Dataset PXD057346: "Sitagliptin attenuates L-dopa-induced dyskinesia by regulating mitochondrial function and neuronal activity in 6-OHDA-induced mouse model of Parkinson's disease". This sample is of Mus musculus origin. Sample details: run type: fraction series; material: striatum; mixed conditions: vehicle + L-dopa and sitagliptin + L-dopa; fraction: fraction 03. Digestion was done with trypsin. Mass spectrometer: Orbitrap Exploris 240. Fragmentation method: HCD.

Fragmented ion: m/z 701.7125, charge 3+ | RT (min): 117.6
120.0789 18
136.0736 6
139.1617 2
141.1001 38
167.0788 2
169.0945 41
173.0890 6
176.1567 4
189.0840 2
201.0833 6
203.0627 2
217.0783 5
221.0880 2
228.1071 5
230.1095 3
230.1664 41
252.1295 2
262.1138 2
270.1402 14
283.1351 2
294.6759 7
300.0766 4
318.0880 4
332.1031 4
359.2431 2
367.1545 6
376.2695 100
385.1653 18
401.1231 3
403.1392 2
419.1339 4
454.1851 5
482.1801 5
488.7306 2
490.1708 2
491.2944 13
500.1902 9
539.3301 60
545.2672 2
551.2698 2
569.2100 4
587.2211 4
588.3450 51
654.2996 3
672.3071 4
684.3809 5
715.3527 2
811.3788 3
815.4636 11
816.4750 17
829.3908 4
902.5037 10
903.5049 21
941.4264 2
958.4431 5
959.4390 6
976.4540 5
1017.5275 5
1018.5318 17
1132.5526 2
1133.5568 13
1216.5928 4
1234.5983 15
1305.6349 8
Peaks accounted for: 376.2695 is y1 | 491.2944 is y2 | 588.3450 is y3 | 294.6759 is y3²⁺ | 230.1095 is b2 | 715.3527 is b7 | 829.3908 is b8 | 976.4540 is b9 | 359.2431 is y1-NH3 | 283.1351 is b3-H2O | 811.3788 is b8-H2O | 958.4431 is b9-H2O | 959.4390 is b9-NH3 | 120.0789 is immonium F | 230.1664 is cleaved tag
Possible peptides:
1. QTAVSVENFIAELLPDK[TMT6plex]	90%
Modified residues: a TMT 6/10/11-plex tag on K17
Chemical formula: C92[13C]4H156N21[15N]O30
Calculated monoisotopic mass: 2102.1462 Da
Matched intensity: 39%
Backbone bonds with an ion: 7 of 16
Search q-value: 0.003
Protein: Protein PRRC1 (Prrc1, Q3UPH1)
Protein positions: 324-340
Organism: Mus musculus
Observed mass: 2102.116 Da